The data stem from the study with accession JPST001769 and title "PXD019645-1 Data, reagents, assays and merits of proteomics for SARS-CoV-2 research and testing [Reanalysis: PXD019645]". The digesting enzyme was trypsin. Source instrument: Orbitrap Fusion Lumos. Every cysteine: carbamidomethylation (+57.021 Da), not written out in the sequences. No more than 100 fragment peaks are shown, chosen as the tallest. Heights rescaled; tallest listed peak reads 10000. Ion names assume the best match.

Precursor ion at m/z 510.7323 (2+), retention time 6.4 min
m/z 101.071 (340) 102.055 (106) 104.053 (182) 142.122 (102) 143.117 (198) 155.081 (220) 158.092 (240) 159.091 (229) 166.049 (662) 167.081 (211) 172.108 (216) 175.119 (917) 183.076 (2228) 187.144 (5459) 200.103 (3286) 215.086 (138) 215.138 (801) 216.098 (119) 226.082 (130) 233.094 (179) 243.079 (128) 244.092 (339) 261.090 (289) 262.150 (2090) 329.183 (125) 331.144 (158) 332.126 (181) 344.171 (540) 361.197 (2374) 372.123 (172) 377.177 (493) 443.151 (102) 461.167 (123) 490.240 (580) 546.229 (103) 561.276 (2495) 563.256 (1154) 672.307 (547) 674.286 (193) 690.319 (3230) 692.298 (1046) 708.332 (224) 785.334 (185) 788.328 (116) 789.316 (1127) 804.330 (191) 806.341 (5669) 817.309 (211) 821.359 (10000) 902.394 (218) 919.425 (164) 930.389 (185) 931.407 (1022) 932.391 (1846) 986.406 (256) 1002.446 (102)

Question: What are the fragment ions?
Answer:
mz,ion
175.119,y1 +R
361.197,y2 +W
490.240,y3 +E
561.276,y4 +A
690.319,y5 +E
821.359,y6 +M
200.103,b2 +AQ
331.144,b3 +M
158.092,y1-NH3
344.171,y2-NH3
672.307,y5-H2O
804.330,y6-NH3
931.407,y7-H2O
932.391,y7-NH3
183.076,b2-NH3
172.108,a2
233.094,ME-CO internal
243.079,ME-H2O internal
261.090,ME internal
332.126,MEA internal
461.167,MEAE internal
101.071,immonium Q
102.055,immonium E
104.053,immonium M
159.091,immonium W

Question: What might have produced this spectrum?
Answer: AQMEAEWR, 99%

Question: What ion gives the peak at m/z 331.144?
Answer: Peak m/z 331.144 -> b3: the first 3 residues (AQM), charge 1+.

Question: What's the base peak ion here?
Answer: m/z 821.359 is y6: the last 6 residues (MEAEWR), charge 1+.